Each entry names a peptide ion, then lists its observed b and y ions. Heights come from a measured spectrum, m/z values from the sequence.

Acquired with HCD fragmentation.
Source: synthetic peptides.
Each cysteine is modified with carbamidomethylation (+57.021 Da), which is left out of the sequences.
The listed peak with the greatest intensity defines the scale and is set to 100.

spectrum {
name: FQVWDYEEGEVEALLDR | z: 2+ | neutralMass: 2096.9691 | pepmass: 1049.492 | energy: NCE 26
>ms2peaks
175.119 / 9 = y1
276.134 / 100 = b2
290.146 / 13 = y2
375.203 / 66 = b3
403.230 / 22 = y3
516.314 / 15 = y4
561.282 / 14 = b4
587.351 / 19 = y5
676.309 / 14 = b5
716.394 / 27 = y6
815.462 / 19 = y7
839.372 / 11 = b6
862.394 / 12 = y14^2+
911.928 / 17 = y15^2+
944.505 / 11 = y8
968.415 / 6 = b7
975.958 / 4 = y16^2+
1001.526 / 52 = y9
1097.457 / 9 = b8
1130.569 / 37 = y10
1259.611 / 38 = y11
1283.521 / 5 = b10
1382.590 / 3 = b11
1422.675 / 23 = y12
1511.633 / 2 = b12
1537.702 / 27 = y13
1723.781 / 16 = y14
1822.849 / 5 = y15
}

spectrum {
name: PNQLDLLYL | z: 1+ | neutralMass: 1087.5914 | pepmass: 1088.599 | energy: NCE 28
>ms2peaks
212.103 / 14 = b2
295.165 / 2 = y2
340.162 / 72 = b3
453.246 / 48 = b4
568.273 / 100 = b5
681.357 / 71 = b6
794.441 / 62 = b7
957.504 / 30 = b8
}

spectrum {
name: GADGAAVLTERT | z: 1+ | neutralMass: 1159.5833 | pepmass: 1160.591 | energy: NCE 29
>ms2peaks
276.167 / 15 = y2
372.151 / 2 = b5
405.209 / 2 = y3
443.188 / 6 = b6
506.257 / 1 = y4
542.257 / 8 = b7
619.341 / 3 = y5
655.341 / 4 = b8
718.409 / 2 = y6
756.389 / 2 = b9
789.446 / 1 = y7
917.505 / 100 = y9
1032.532 / 4 = y10
1041.532 / 11 = b11
}

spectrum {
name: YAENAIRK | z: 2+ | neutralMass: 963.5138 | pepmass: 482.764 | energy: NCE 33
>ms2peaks
147.113 / 28 = y1
235.108 / 47 = b2
301.193 / 5 = y5^2+
303.214 / 9 = y2
364.150 / 6 = b3
365.714 / 12 = y6^2+
401.233 / 21 = y7^2+
416.298 / 15 = y3
487.335 / 18 = y4
549.230 / 2 = b5
601.378 / 58 = y5
730.421 / 100 = y6
801.458 / 69 = y7
818.416 / 3 = b7
}

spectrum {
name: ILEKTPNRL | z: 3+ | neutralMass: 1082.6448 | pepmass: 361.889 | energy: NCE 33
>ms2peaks
227.175 / 2 = b2
250.153 / 6 = y4^2+
288.203 / 3 = y2
356.218 / 2 = b3
364.724 / 5 = y6^2+
402.246 / 7 = y3
429.246 / 4 = y7^2+
476.782 / 2 = b8^2+
485.788 / 2 = y8^2+
499.299 / 100 = y4
600.346 / 55 = y5
728.441 / 28 = y6
857.484 / 9 = y7
}

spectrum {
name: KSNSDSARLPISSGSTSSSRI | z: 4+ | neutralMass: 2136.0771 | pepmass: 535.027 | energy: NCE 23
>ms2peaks
275.153 / 14 = y5^2+
325.677 / 19 = y6^2+
375.235 / 19 = y3
462.267 / 62 = y4
480.249 / 14 = b9^2+
496.586 / 10 = b15^3+
528.775 / 10 = b10^2+
530.269 / 10 = b16^3+
549.299 / 100 = y5
585.317 / 38 = b11^2+
628.833 / 38 = b12^2+
650.347 / 29 = y6
669.335 / 10 = b20^3+
672.349 / 24 = b13^2+
700.860 / 62 = b14^2+
737.379 / 14 = y7
744.376 / 43 = b15^2+
794.400 / 5 = y8
794.900 / 14 = b16^2+
}

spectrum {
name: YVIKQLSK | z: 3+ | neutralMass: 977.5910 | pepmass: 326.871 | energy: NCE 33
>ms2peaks
147.113 / 68 = y1
234.145 / 67 = y2
263.139 / 11 = b2
302.195 / 12 = y5^2+
347.229 / 39 = y3
358.737 / 18 = y6^2+
475.287 / 45 = y4
603.382 / 100 = y5
716.466 / 19 = y6
}

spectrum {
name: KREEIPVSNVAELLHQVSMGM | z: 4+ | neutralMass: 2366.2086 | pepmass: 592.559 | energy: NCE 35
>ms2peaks
150.058 / 100 = y1
207.080 / 85 = y2
285.203 / 1 = b2
328.690 / 5 = b5^2+
338.120 / 9 = y3
377.216 / 17 = b6^2+
425.152 / 3 = y4
426.751 / 26 = b7^2+
470.267 / 9 = b8^2+
527.288 / 55 = b9^2+
543.289 / 10 = b4
572.653 / 7 = b15^3+
576.822 / 51 = b10^2+
612.341 / 13 = b11^2+
615.339 / 25 = b16^3+
648.362 / 3 = b17^3+
656.373 / 30 = b5
676.862 / 19 = b12^2+
677.372 / 14 = b18^3+
733.404 / 11 = b13^2+
789.946 / 6 = b14^2+
852.494 / 16 = b7
856.429 / 2 = y16^2+
858.476 / 16 = b15^2+
922.505 / 18 = b16^2+
939.526 / 6 = b8
972.039 / 11 = b17^2+
1015.555 / 24 = b18^2+
1053.569 / 11 = b9
1152.637 / 2 = b10
}

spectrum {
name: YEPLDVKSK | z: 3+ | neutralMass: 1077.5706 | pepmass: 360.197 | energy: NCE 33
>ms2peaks
147.113 / 56 = y1
231.158 / 28 = y4^2+
234.145 / 94 = y2
293.113 / 28 = b2
345.213 / 11 = y6^2+
362.240 / 89 = y3
393.740 / 28 = y7^2+
461.308 / 61 = y4
576.335 / 100 = y5
689.419 / 72 = y6
}

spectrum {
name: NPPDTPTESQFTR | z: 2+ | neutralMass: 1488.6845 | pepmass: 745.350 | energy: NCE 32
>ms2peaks
175.119 / 3 = y1
212.103 / 12 = b2
276.167 / 2 = y2
309.156 / 3 = b3
423.235 / 3 = y3
424.183 / 2 = b4
483.238 / 9 = y8^2+
525.230 / 4 = b5
533.762 / 5 = y9^2+
551.294 / 3 = y4
638.326 / 11 = y5
639.802 / 15 = y11^2+
688.328 / 100 = y12^2+
767.368 / 5 = y6
868.416 / 7 = y7
965.469 / 80 = y8
1066.516 / 22 = y9
1181.543 / 14 = y10
1278.596 / 60 = y11
}

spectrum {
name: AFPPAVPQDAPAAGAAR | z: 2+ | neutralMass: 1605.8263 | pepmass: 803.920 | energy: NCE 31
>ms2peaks
175.119 / 3 = y1
219.113 / 3 = b2
316.166 / 2 = b3
413.218 / 2 = b4
484.255 / 1 = b5
512.762 / 9 = y11^2+
562.296 / 1 = y12^2+
583.324 / 7 = b6
613.342 / 4 = y7
646.341 / 4 = y14^2+
684.379 / 18 = y8
694.868 / 100 = y15^2+
799.406 / 4 = y9
927.464 / 1 = y10
1024.517 / 81 = y11
1091.552 / 2 = b11
1123.585 / 4 = y12
1194.623 / 5 = y13
1291.675 / 16 = y14
1388.728 / 1 = y15
}

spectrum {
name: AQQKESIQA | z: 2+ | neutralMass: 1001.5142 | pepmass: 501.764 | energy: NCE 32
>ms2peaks
200.103 / 100 = b2
218.114 / 27 = y2
328.162 / 18 = b3
336.669 / 6 = b6^2+
393.211 / 5 = b7^2+
457.241 / 7 = b8^2+
585.299 / 14 = b5
672.331 / 45 = b6
675.367 / 11 = y6
785.415 / 38 = b7
803.426 / 20 = y7
}

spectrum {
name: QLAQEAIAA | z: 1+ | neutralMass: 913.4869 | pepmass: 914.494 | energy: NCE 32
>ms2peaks
161.092 / 3 = y2
242.150 / 49 = b2
274.176 / 1 = y3
313.187 / 100 = b3
441.246 / 21 = b4
570.288 / 30 = b5
602.314 / 2 = y6
641.325 / 63 = b6
754.409 / 15 = b7
}

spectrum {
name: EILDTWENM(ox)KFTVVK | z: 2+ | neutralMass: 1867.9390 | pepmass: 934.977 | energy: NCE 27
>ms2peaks
147.113 / 57 = y1
243.134 / 84 = b2
246.181 / 100 = y2
345.250 / 27 = y3
356.218 / 13 = b3
446.297 / 41 = y4
471.245 / 32 = b4
572.293 / 34 = b5
593.366 / 31 = y5
649.334 / 20 = y10^2+
699.858 / 59 = y11^2+
721.461 / 15 = y6
757.371 / 52 = y12^2+
758.372 / 30 = b6
762.856 / 20 = b12^2+
812.390 / 4 = b13^2+
813.913 / 96 = y13^2+
868.496 / 10 = y7
870.455 / 12 = y14^2+
887.415 / 13 = b7
982.539 / 46 = y8
1111.582 / 50 = y9
1148.493 / 7 = b9
1297.661 / 41 = y10
1398.709 / 18 = y11
1423.656 / 5 = b11
1513.736 / 18 = y12
1623.772 / 9 = b13
1626.820 / 4 = y13
}